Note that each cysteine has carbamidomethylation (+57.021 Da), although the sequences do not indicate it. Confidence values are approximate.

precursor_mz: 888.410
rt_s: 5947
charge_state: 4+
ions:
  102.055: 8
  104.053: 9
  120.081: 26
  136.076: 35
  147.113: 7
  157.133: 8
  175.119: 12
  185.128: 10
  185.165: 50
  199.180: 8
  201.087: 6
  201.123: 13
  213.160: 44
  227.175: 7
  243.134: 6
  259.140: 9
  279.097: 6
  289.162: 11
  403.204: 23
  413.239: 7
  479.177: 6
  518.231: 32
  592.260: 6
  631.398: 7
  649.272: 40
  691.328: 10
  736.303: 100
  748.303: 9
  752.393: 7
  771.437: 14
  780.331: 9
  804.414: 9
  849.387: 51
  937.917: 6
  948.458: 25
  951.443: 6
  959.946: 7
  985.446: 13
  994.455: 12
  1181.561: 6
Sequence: [Acetyl]-FMKMFFDAELSQMQTHVSDTSVVLSMDNNR
Probability: 90%
Close rivals: -
Molecular formula: C152H236N40O50S4
Theoretical neutral mass: 3549.6037 Da
Backbone bonds with an ion: 9 of 29
Taxon: Homo sapiens
Observed mass: 3549.611 Da
Fragment annotation: 175.12 (y1); 289.16 (y2); 403.20 (y3); 518.23 (y4); 649.27 (y5); 736.30 (y6); 849.39 (y7); 948.46 (y8); 1181.56 (y21++); 185.17 (internal-VL-CO); 201.09 (internal-AE); 201.12 (internal-LS); 213.16 (internal-VL); 243.13 (internal-EL); 102.06 (E immonium); 104.05 (M immonium); 120.08 (F immonium)

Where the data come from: Origin (species): Homo sapiens. The sample: material: saliva; clinical group: healthy; fraction: 6. Which fragmentation method? HCD.